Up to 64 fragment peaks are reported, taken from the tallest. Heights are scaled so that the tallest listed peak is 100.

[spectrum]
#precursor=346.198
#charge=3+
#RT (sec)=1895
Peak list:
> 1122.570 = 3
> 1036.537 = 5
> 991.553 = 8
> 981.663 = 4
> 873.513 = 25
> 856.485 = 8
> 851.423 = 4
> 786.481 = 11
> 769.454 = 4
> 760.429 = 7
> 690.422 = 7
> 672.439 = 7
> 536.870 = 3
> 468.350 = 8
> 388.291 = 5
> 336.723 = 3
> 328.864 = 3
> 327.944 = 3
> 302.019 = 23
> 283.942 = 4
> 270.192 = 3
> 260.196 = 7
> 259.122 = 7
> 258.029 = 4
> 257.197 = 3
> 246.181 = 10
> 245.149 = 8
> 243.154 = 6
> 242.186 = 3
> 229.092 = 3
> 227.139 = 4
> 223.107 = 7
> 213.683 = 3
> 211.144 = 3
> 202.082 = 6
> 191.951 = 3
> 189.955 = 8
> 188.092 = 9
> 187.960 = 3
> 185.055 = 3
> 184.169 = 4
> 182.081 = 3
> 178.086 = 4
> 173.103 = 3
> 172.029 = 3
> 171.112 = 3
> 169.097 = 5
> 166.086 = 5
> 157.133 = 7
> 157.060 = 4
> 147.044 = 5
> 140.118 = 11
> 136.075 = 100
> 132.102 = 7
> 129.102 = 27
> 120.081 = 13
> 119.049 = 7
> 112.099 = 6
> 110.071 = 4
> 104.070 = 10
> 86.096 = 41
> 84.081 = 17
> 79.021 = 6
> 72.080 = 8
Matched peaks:
mz,ion
84.08,immonium K-NH3
86.10,immonium L/I
132.10,y1
136.08,immonium Y
202.08,int. SN
223.11,a2
242.19,y2-H2O
257.20,int. KK
260.20,y2
336.72,y6^2+
388.29,y3
672.44,y6
769.45,y7-NH3
786.48,y7
856.49,y8-NH3
873.51,y8
Call: YSNGNIKKL, probability 99%
Modified residues: none
Bond coverage: 6 of 8
From protein: Glucocorticoid receptor (NR3C1, P04150)
Protein positions: 764-772
Order not fixed by the main ion series: G4-I6

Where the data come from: Species listed for the study: Homo sapiens and Human immunodeficiency virus 1. Sample conditions: strain: CD4.221-C*12:02; material: B lymphoblastoid cells; treatment: HIV-1 NL4-3 infection; genotype: virus wild type; time: 3 days post infection; extract: HLA class I peptides (W6/32 immunoprecipitation); fraction: odd fraction pool. Which protease was used? None; the peptides were measured undigested. Which instrument? Q Exactive HF.